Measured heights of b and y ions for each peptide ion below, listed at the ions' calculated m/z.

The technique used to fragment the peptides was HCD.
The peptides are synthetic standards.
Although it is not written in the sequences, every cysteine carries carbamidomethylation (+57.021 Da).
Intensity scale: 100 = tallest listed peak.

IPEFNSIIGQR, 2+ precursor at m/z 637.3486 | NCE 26
175.119 1 y1
211.144 4 b2
340.187 3 b3
360.199 7 y3
473.283 6 y4
487.255 2 b4
580.807 100 y10 2+
586.367 3 y5
601.298 2 b5
673.399 5 y6
688.330 2 b6
787.442 8 y7
801.414 2 b7
914.498 1 b8
934.510 12 y8
1063.553 11 y9
1160.606 5 y10

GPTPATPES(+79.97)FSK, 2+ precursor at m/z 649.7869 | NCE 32
147.113 55 y1
155.081 100 b2
234.145 18 y2
256.129 80 b3
424.219 17 b5
522.226 48 y9 2+
774.307 86 y6
875.355 46 y7
1043.444 82 y9
1144.492 15 y10

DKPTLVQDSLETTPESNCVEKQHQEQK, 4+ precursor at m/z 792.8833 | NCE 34
147.113 13 y1
244.129 16 b2
275.171 10 y2
404.214 10 y3
492.753 3 b9 2+
532.273 13 y4
555.314 16 b5
580.937 16 y14 3+
654.382 26 b6
669.331 29 y5
714.338 6 y11 2+
757.854 26 y12 2+
782.441 6 b7
797.390 13 y6
822.376 6 y13 2+
870.902 100 y14 2+
897.468 13 b8
921.426 13 y15 2+
922.440 13 b24 3+
925.485 16 y7
971.950 13 y16 2+
984.500 19 b9
1036.471 10 y17 2+
1054.528 16 y8
1097.584 10 b10
1136.529 3 y19 2+
1153.596 6 y9
1226.626 6 b11
1313.627 6 y10
1514.702 6 y12
1643.744 3 y13
1740.797 3 y14

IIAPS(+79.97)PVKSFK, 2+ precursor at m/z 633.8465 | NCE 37
147.113 20 y1
227.175 100 b2
294.181 9 y2
298.213 11 b3
353.218 7 y6 2+
381.213 22 y3
485.244 5 y8 2+
509.308 31 y4
969.481 8 y8
1040.518 4 y9

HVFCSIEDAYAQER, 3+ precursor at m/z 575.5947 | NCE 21
175.119 4 y1
237.135 3 b2
252.132 3 y4 2+
272.620 2 b4 2+
304.162 12 y2
316.136 7 b5 2+
333.664 26 y5 2+
369.182 8 y6 2+
372.679 19 b6 2+
384.203 3 b3
426.696 8 y7 2+
432.220 34 y3
437.200 21 b7 2+
491.217 10 y8 2+
494.713 32 b8 2+
503.257 100 y4
530.232 37 b9 2+
544.234 11 b4
547.759 3 y9 2+
611.763 10 b10 2+
631.266 49 b5
647.282 5 b11 2+
666.321 98 y5
737.358 25 y6
744.350 57 b6
775.833 1 b13 2+
852.385 55 y7
873.392 16 b7
981.427 53 y8
988.419 27 b8
1059.456 40 b9
1222.520 2 b10

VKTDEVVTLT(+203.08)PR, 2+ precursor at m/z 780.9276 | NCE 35
175.119 6 y1
228.171 43 b2
272.172 16 y2
329.218 11 b3
444.245 12 b4
573.288 14 b5
576.299 10 y3
672.356 9 b6
689.383 10 y4
731.393 8 y11 2+
790.430 44 y5
889.499 71 y6
988.567 47 y7
1117.610 40 y8
1232.637 36 y9
1289.683 3 b10
1333.685 100 y10

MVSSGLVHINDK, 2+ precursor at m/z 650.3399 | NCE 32
147.113 7 y1
231.116 41 b2
262.140 6 y2
318.148 9 b3
363.201 2 y6 2+
376.183 18 y3
448.253 5 y8 2+
462.202 2 b5
489.267 17 y4
491.769 8 y9 2+
535.285 31 y10 2+
575.286 4 b6
584.820 8 y11 2+
626.326 47 y5
674.354 2 b7
725.394 23 y6
811.413 5 b8
838.478 8 y7
895.500 22 y8
924.497 4 b9
982.532 23 y9
1069.564 100 y10
1153.567 2 b11
1168.632 9 y11

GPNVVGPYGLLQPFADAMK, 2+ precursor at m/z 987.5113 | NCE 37
147.113 11 y1
155.081 18 b2
269.124 66 b3
278.153 11 y2
349.190 13 y3
368.193 51 b4
464.217 17 y4
467.261 6 b5
535.254 15 y5
682.323 7 y6
779.376 100 y7
907.434 6 y8
1020.518 10 y9
1133.602 4 y10
1190.624 8 y11
1450.740 3 y13
1507.761 8 y14
1606.830 6 y15